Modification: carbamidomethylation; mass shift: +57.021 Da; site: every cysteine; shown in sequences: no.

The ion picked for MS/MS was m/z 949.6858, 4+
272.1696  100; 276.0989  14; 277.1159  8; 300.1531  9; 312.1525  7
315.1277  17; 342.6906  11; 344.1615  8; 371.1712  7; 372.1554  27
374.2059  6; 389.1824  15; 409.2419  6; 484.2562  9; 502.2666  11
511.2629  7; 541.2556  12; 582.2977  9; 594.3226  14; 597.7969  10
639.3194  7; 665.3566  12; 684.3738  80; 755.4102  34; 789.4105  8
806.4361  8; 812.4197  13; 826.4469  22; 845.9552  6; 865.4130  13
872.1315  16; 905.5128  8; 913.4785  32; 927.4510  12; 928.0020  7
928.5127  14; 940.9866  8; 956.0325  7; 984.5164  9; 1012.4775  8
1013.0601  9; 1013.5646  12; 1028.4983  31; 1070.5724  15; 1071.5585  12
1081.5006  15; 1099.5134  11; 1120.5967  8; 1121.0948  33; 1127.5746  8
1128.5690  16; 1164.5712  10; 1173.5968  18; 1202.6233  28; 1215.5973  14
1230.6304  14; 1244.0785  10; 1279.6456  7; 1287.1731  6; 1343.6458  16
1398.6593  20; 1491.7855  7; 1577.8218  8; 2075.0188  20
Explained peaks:
684.37	y6
342.69	y6++
755.41	y7 +A
826.45	y8 +A
913.48	y9 +S
984.52	y10 +A
1128.57	y12 +GS
1215.60	y13 +S
1343.65	y14 +Q
511.26	b4
582.30	b5 +A
639.32	b6 +G
865.41	b8 +PE
1012.48	b9 +F
1099.51	b10 +S
1398.66	b13 +LAD
1081.50	b10-H2O
300.15	int LAD
Best match: NPWLAGPEFSLADIACYCCVQQSGSASAAPANVQR
Confidence: strong, 90%
Mods: only the fixed ones
Formula: C162H247N47O53S3
Monoisotopic mass: 3794.7239 Da
Precursor mass error: -2.6 ppm
From protein: Aminoacyl tRNA synthetase complex interacting multifunctional protein 2 (AIMP2, A0A671XE01)
Protein positions: 270-304
Measured neutral mass: 3794.714 Da

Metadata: Material from Sparus aurata was analysed. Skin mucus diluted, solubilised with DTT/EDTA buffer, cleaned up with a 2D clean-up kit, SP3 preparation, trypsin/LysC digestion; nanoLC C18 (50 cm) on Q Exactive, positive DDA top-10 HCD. Experimental condition: material: skin mucus; treatment: repeated net-handling. Proteins were proteolysed with trypsin. Analysis was carried out on Q Exactive.